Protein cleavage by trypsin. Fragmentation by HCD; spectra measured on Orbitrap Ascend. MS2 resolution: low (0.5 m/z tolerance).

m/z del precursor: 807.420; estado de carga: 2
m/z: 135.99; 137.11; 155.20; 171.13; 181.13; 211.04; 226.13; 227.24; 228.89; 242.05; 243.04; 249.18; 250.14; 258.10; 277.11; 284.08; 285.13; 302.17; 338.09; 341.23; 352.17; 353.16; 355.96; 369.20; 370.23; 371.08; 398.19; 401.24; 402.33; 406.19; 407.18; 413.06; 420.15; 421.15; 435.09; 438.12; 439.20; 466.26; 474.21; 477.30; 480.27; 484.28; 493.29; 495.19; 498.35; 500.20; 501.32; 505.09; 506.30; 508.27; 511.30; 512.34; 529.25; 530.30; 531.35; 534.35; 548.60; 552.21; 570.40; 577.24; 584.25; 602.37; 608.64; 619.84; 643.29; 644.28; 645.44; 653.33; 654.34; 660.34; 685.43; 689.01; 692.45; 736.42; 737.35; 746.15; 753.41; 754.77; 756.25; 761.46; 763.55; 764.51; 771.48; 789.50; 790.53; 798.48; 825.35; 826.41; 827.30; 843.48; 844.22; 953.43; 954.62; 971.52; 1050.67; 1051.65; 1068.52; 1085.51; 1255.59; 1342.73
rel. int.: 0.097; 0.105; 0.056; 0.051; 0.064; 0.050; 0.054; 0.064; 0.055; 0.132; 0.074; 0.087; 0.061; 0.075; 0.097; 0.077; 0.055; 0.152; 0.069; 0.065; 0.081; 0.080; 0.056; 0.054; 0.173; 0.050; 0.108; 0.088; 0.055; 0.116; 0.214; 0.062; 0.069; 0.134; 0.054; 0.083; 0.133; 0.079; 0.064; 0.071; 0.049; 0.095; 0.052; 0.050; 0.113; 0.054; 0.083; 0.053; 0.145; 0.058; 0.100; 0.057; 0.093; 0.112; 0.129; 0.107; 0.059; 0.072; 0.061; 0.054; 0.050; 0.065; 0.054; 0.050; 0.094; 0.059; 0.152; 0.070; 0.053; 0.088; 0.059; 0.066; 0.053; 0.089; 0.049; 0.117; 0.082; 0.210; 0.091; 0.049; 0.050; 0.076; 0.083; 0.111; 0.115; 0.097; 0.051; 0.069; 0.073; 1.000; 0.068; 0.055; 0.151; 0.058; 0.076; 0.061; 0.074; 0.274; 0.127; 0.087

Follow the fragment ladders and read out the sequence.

The neutral mass of the precursor (m/z 807.420, 2+) is 1612.825 Da.

y series, C-terminal end first, starting from the mass of water plus a proton (19.018):
y 155.20: +136.18 = residues left unassigned
y 242.05: +86.85 = S
y 370.23: +128.18 = K/Q
y 498.35: +128.12 = K/Q
y 645.44: +147.09 = F
y 746.15: +100.71 = T
y 843.48: +97.33 = P
y 971.52: +128.04 = K/Q
y 1085.51: +113.99 = N
y 1255.59: +170.08 = a mass that would fit A + V, or G + L/I
y 1342.73: +87.14 = S
What remains between the final y ion and the whole peptide (MH+)? 271.10 = a mass that would fit D + R

Starting from a proton (1.007), the b series reads from the N-terminus:
b2 171.13: +170.12 = a mass that would fit A + V, or G + L/I
b 529.25: +358.12 = residues left unassigned
b 643.29: +114.04 = N
b 771.48: +128.19 = K/Q

Across the two ladders, b 171.13 to the complement of y 1342.73: 100.98 = T

Partial sequence: <170.12>TS<170.08>N(K/Q)PTF(K/Q)(K/Q)S<136.18>.

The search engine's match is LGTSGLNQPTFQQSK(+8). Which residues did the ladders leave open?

LG accounts for the 170.12 gap (calc. 170.106).
GL accounts for the 170.08 gap (calc. 170.106).
K(+8) accounts for the 136.18 gap (calc. 136.109).
Whole peptide: calculated 1612.830 Da, measured 1612.825.

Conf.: 99%
Identified fragments: 137.11 is y1-H2O+, 155.20 is y1+, 171.13 is b2+, 242.05 is y2+, 341.23 is b4-H2O+, 352.17 is y3-H2O+, 370.23 is y3+, 371.08 is y3+ isotope, 398.19 is b5-H2O+, 480.27 is y4-H2O+, 498.35 is y4+, 501.32 is a6+, 511.30 is b6-H2O+, 529.25 is b6+, 643.29 is b7+, 645.44 is y5+, 746.15 is y6+, 753.41 is b8-H2O+, 771.48 is b8+, 798.48 is precursor-H2O++, 825.35 is y7-H2O+, 826.41 is y7-NH3+, 843.48 is y7+, 953.43 is y8-H2O+, 971.52 is y8+, 1068.52 is y9-NH3+, 1085.51 is y9+, 1255.59 is y11+, 1342.73 is y12+